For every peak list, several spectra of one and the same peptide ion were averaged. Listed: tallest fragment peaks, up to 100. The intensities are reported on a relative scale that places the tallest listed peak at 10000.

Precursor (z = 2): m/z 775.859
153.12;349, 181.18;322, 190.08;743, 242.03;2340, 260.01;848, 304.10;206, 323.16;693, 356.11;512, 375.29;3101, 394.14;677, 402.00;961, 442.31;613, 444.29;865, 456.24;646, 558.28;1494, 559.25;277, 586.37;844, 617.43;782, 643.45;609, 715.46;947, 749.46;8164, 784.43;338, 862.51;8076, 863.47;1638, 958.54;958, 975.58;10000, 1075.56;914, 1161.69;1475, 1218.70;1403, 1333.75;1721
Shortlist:
#1 GC[Carbamidomethyl]DGSVLIDSTANNK [0.99]
Modifications: carbamidomethylation on C2
Molecular formula: C61H103N19O26S
Calculated monoisotopic mass: 1549.7042 Da
Share of listed intensity explained: 76%
Order taken from the database: G1-C2, S5-V6, D9-A12, N13-K15
Peak identities:
375.29  y3
749.46  y7
862.51  y8
975.58  y9
1161.69  y11
1218.70  y12
1333.75  y13
617.43  y6-NH3
958.54  y9-NH3
558.28  b6-H2O
784.43  b8-H2O
190.08  a2
863.47  y8 M+1

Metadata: organism=Zea mays. Fragmentation type: HCD. Fragment m/z values are accurate only to about 0.5.